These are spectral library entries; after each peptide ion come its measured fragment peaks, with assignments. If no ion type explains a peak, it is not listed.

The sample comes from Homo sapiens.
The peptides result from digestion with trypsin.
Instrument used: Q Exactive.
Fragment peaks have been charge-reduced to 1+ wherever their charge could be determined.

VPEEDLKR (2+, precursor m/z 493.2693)
mz=197.128 | height=4 | ann=b2
mz=199.108 | height=24 | ann=int(PE-28)
mz=227.102 | height=16 | ann=int(PE)
mz=286.188 | height=1 | ann=y2-17
mz=303.215 | height=4 | ann=y2
mz=356.147 | height=4 | ann=int(PEE)
mz=386.203 | height=5 | ann=y6-18^2
mz=416.298 | height=30 | ann=y3
mz=471.174 | height=7 | ann=int(PEED)
mz=531.325 | height=18 | ann=y4
mz=642.356 | height=7 | ann=y5-18
mz=660.366 | height=59 | ann=y5
mz=771.394 | height=17 | ann=y6-18
mz=789.411 | height=89 | ann=y6
mz=886.465 | height=100 | ann=y7
How sure: 0.99

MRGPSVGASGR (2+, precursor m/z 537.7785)
mz=215.114 | height=1 | ann=y2-17
mz=271.122 | height=12 | ann=b2-17
mz=288.148 | height=5 | ann=b2
mz=302.146 | height=2 | ann=y3-17
mz=447.232 | height=7 | ann=y5
mz=463.743 | height=3 | ann=y10-17^2
mz=472.258 | height=2 | ann=y10^2
mz=528.773 | height=2 | ann=precursor-18^2
mz=546.300 | height=3 | ann=y6
mz=633.330 | height=3 | ann=y7
mz=685.349 | height=4 | ann=b7
mz=728.387 | height=4 | ann=a8
mz=730.384 | height=6 | ann=y8
mz=756.381 | height=4 | ann=b8
mz=770.385 | height=1 | ann=y9-17
mz=787.406 | height=28 | ann=y9
mz=872.441 | height=3 | ann=a10
mz=900.440 | height=2 | ann=b10
mz=926.478 | height=2 | ann=y10-17
mz=1074.547 | height=100 | ann=precursor
How sure: 0.99

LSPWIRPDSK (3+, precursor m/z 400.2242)
mz=201.123 | height=18 | ann=b2
mz=216.135 | height=9 | ann=y2-18
mz=234.144 | height=68 | ann=y2
mz=256.143 | height=33 | ann=int(PW-28)
mz=270.195 | height=5 | ann=int(IR)
mz=284.138 | height=22 | ann=int(PW)
mz=428.214 | height=6 | ann=y4-18
mz=446.224 | height=20 | ann=y4
mz=456.275 | height=11 | ann=int(WIR)
mz=482.273 | height=31 | ann=int(IRPD)
mz=602.328 | height=13 | ann=y5
mz=698.386 | height=6 | ann=y6-17
mz=715.411 | height=70 | ann=y6
mz=765.404 | height=38 | ann=int(PWIRPD)
mz=883.486 | height=10 | ann=y7-18
mz=901.493 | height=100 | ann=y7
How sure: 0.99